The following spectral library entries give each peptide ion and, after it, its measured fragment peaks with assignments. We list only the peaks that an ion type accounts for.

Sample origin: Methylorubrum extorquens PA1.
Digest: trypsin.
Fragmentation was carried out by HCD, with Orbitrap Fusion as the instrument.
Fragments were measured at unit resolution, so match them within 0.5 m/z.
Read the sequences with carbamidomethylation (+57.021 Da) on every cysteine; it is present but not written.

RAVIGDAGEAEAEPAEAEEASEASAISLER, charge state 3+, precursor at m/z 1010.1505
175.12 164 y(1)
417.35 139 y(3)
435.33 117 b(9)++
440.28 156 b(4)
470.69 170 b(10)++
504.23 999 y(4)
535.71 142 b(11)++
617.50 233 y(5)
688.44 328 y(6)
689.55 135 y(6) isotope
740.54 149 b(8)
775.47 505 y(7)
776.57 155 y(7) isotope
828.55 114 y(8)-H2O
846.46 443 y(8)
847.58 129 y(8) isotope
869.45 118 b(9)
975.61 232 y(9)
1062.53 252 y(10)
1063.39 161 y(10) isotope
1069.56 193 b(11)
1269.74 396 b(13)
1270.62 362 b(13) isotope
Probability: 99%

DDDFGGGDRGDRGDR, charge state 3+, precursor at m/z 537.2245
175.16 136 y(1)
231.06 106 b(2)
252.16 93 y(4)++
346.15 165 b(3)
373.43 97 y(11)+++
422.33 999 y(12)+++ or b(12)+++
460.73 438 y(13)+++
499.12 492 y(14)+++
Probability: 98%

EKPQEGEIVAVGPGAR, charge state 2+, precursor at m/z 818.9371
240.14 200 b(2)-H2O
303.00 84 y(3)
355.11 177 b(3)
457.30 271 y(5)
458.19 89 y(5) isotope
483.21 93 b(4)
541.23 78 b(10)++
556.28 134 y(6)
627.52 192 y(7)
632.89 182 y(13)-H2O++
690.68 999 y(14)++
726.50 90 y(8)
754.85 188 y(15)++
839.68 116 y(9)
1025.60 140 y(11)
1154.72 240 y(12)
1379.85 101 y(14)
Probability: 99%

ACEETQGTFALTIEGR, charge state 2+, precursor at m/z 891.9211
175.14 374 y(1)
232.14 899 y(2) or b(2)
361.13 999 b(3) or y(3)
575.29 760 y(5)
576.40 381 y(5) isotope
688.30 440 y(6)
759.54 362 y(7)
906.60 622 y(8)
1064.62 365 y(10)
1192.77 402 y(11)
1193.77 315 y(11) isotope
Probability: 99%